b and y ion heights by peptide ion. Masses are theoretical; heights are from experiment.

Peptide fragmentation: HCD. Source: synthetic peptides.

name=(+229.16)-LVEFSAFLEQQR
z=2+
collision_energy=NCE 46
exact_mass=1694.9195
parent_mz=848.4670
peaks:
175.1190 599 <y1>
303.1775 130 <y2>
343.2543 999 <b1>
431.2361 280 <y3>
442.3227 450 <b2>
560.2787 70 <y4>
571.3653 619 <b3>
673.3628 60 <y5>
718.4337 260 <b4>
805.4657 410 <b5>
820.4312 50 <y6>
876.5028 310 <b6>
891.4683 40 <y7>
978.5003 60 <y8>
1023.5712 100 <b7>
1125.5687 90 <y9>
1136.6553 10 <b8>
1254.6113 50 <y10>
1353.6797 40 <y11>
$$$$

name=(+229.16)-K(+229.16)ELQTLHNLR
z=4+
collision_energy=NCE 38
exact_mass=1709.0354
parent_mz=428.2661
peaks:
175.1190 320 <y1>
270.1561 330 <y4²⁺>
288.2030 170 <y2>
294.2177 90 <b1²⁺>
326.6981 20 <y5²⁺>
358.7390 829 <b2²⁺>
402.2459 609 <y3>
415.2810 839 <b3²⁺>
436.9395 10 <b7³⁺>
474.9538 20 <b8³⁺>
479.3103 999 <b4²⁺>
497.7932 10 <y8²⁺>
529.8342 460 <b5²⁺>
539.3049 739 <y4>
586.3762 70 <b6²⁺>
652.3889 110 <y5>
716.4707 20 <b2>
753.4366 80 <y6>
829.5547 20 <b3>
881.4952 20 <y7>
957.6133 10 <b4>
$$$$

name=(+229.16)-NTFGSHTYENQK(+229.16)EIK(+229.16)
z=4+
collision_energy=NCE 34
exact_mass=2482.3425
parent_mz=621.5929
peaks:
344.2131 42 <b1>
376.2757 340 <y1>
437.2245 446 <b6²⁺>
445.2608 85 <b2>
487.7483 446 <b7²⁺>
488.3338 170 <y4²⁺>
489.3598 149 <y2>
552.3631 170 <y5²⁺>
569.2800 85 <b8²⁺>
583.3296 128 <y10³⁺>
592.3292 106 <b3>
609.3845 489 <y6²⁺>
612.3403 64 <y11³⁺>
633.8013 128 <b9²⁺>
649.3507 255 <b4>
665.6706 42 <b13³⁺>
673.9058 531 <y7²⁺>
703.3653 42 <b14³⁺>
736.3827 638 <b5>
755.4375 999 <y8²⁺>
805.9614 701 <y9²⁺>
873.4417 64 <b6>
$$$$

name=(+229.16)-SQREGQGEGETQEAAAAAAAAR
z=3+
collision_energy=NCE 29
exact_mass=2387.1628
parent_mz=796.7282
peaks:
551.2780 749 <b8²⁺>
601.3416 250 <y7>
644.3100 749 <b10²⁺>
672.3787 500 <y8>
694.8338 250 <b11²⁺>
743.4158 749 <y9>
758.8631 500 <b12²⁺>
823.3844 999 <b13²⁺>
858.9030 749 <b14²⁺>
872.4584 250 <y10>
894.4114 500 <y19²⁺>
929.9401 500 <b16²⁺>
965.4586 250 <b17²⁺>
1036.4957 250 <b19²⁺>
1101.5647 250 <y12>
$$$$

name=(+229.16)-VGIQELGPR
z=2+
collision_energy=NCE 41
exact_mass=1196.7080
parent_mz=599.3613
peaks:
175.1190 350 <y1>
272.1717 220 <y2>
329.1932 300 <y3>
329.2386 470 <b1>
386.2601 709 <b2>
435.2456 10 <y8²⁺>
442.2773 999 <y4>
499.3441 829 <b3>
571.3198 130 <y5>
627.4027 819 <b4>
699.3784 150 <y6>
756.4453 939 <b5>
812.4625 80 <y7>
869.4839 639 <y8>
926.5508 140 <b7>
$$$$

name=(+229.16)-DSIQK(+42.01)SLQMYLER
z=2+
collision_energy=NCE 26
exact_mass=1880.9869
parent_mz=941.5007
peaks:
175.1190 999 <y1>
304.1616 140 <y2>
345.1971 939 <b1>
417.2456 160 <y3>
432.2292 300 <b2>
545.3132 549 <b3>
580.3090 90 <y4>
651.8499 100 <b9²⁺>
673.3718 440 <b4>
711.3494 190 <y5>
839.4080 140 <y6>
843.4774 380 <b5>
930.5094 150 <b6>
952.4921 150 <y7>
1039.5240 240 <y8>
1043.5934 90 <b7>
1171.6520 150 <b8>
1337.6882 120 <y10>
1465.7559 90 <b10>
$$$$

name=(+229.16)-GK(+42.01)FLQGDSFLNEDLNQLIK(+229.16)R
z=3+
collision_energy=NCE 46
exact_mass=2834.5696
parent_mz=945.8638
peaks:
175.1190 529 <y1>
266.6920 20 <y2²⁺>
287.1917 270 <b1>
302.6864 40 <b3²⁺>
323.2341 10 <y3²⁺>
379.7761 20 <y4²⁺>
423.2578 20 <b5²⁺>
443.8054 20 <y5²⁺>
451.7685 40 <b6²⁺>
457.2972 999 <b2>
500.8269 20 <y6²⁺>
532.3768 60 <y2>
557.3689 80 <y7²⁺>
604.3656 729 <b3>
645.4609 40 <y3>
717.4497 290 <b4>
758.5450 30 <y4>
845.5082 160 <b5>
886.6036 20 <y5>
902.5297 40 <b6>
1000.6465 30 <y6>
1017.5566 140 <b7>
1104.5887 70 <b8>
1113.7306 70 <y7>
1228.7574 20 <y8>
1251.6571 20 <b9>
1357.8000 10 <y9>
1471.8430 10 <y10>
$$$$

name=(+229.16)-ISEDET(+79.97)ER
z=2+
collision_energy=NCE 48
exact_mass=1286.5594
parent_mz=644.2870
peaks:
175.1190 999 <y1>
304.1616 210 <y2>
343.2543 280 <b1>
430.2863 180 <b2>
559.3289 160 <b3>
674.3558 440 <b4>
803.3984 50 <b5>
$$$$

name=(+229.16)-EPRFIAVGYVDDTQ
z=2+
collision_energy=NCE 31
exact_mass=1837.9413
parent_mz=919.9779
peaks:
147.0764 150 <y1>
248.1241 120 <y2>
359.2128 280 <b1>
363.1510 20 <y3>
478.1780 20 <y4>
521.8160 50 <b7²⁺>
550.3267 60 <b8²⁺>
577.2464 20 <y5>
612.3667 20 <b3>
631.8584 200 <b9²⁺>
681.3926 130 <b10²⁺>
738.9061 519 <b11²⁺>
759.4351 10 <b4>
796.4196 999 <b12²⁺>
797.3312 10 <y7>
846.9434 210 <b13²⁺>
872.5192 30 <b5>
943.5563 40 <b6>
1042.6246 60 <b7>
1099.6461 30 <b8>
1262.7095 50 <b9>
1361.7778 40 <b10>
1476.8048 30 <b11>
1480.7430 80 <y13>
1591.8318 40 <b12>
$$$$

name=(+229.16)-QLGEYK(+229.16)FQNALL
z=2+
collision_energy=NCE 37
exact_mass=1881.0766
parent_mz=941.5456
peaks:
245.1860 30 <y2>
358.2288 889 <b1>
471.3128 320 <b2>
528.3343 130 <b3>
558.3246 10 <y5>
589.3527 310 <b6²⁺>
657.3769 290 <b4>
662.8869 220 <b7²⁺>
726.9162 390 <b8²⁺>
783.9377 999 <b9²⁺>
819.4562 689 <b10²⁺>
820.4402 549 <b5>
875.9982 230 <b11²⁺>
1062.6509 60 <y7>
1177.6981 40 <b6>
1225.7142 40 <y8>
1411.7783 70 <y10>
1524.8623 30 <y11>
$$$$

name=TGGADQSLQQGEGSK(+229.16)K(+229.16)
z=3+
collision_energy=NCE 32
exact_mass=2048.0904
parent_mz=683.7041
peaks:
159.0764 70 <b2>
216.0979 250 <b3>
287.1350 100 <b4>
367.2704 30 <y2²⁺>
376.2757 70 <y1>
402.1619 170 <b5>
410.7865 50 <y3²⁺>
439.2972 240 <y4²⁺>
503.8185 80 <y5²⁺>
530.2205 50 <b6>
532.3292 659 <y6²⁺>
596.3585 619 <y7²⁺>
617.2526 30 <b7>
660.3878 839 <y8²⁺>
716.9298 609 <y9²⁺>
730.3366 40 <b8>
760.4459 999 <y10²⁺>
824.4752 420 <y11²⁺>
858.3952 30 <b9>
881.9886 400 <y12²⁺>
917.5071 60 <y13²⁺>
946.0179 70 <y14²⁺>
974.5286 40 <y15²⁺>
$$$$

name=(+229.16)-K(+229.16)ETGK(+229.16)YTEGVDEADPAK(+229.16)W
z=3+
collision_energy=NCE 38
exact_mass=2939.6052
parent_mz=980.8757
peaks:
205.0972 10 <y1>
562.3550 180 <y2>
587.4281 120 <b1>
616.4025 70 <b5²⁺>
633.3922 50 <y3>
697.9341 80 <b6²⁺>
716.4707 90 <b2>
730.4449 999 <y4>
748.4580 40 <b7²⁺>
812.9793 160 <b8²⁺>
817.5184 20 <b3>
841.4901 110 <b9²⁺>
845.4719 50 <y5>
874.5399 20 <b4>
891.0242 50 <b10²⁺>
916.5090 80 <y6>
948.5377 240 <b11²⁺>
1013.0590 60 <b12²⁺>
1045.5516 60 <y7>
1048.5775 30 <b13²⁺>
1106.0911 330 <b14²⁺>
1160.5785 30 <y8>
1231.7977 20 <b5>
1316.6685 30 <y10>
$$$$

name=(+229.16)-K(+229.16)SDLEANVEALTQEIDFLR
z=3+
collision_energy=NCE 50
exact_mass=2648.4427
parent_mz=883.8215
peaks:
175.1190 330 <y1>
288.2030 40 <y2>
294.2177 20 <b1²⁺>
337.7337 20 <b2²⁺>
395.2472 999 <b3²⁺>
435.2714 270 <y3>
451.7892 100 <b4²⁺>
516.3105 440 <b5²⁺>
550.2984 40 <y4>
551.8290 160 <b6²⁺>
587.4281 60 <b1>
608.8505 240 <b7²⁺>
658.3847 30 <b8²⁺>
663.3824 50 <y5>
674.4601 10 <b2>
722.9060 20 <b9²⁺>
789.4871 200 <b3>
792.4250 20 <y6>
920.4836 20 <y7>
1021.5313 30 <y8>
1031.6138 70 <b5>
1102.6509 20 <b6>
1134.6154 10 <y9>
1205.6525 20 <y10>
1216.6937 40 <b7>
$$$$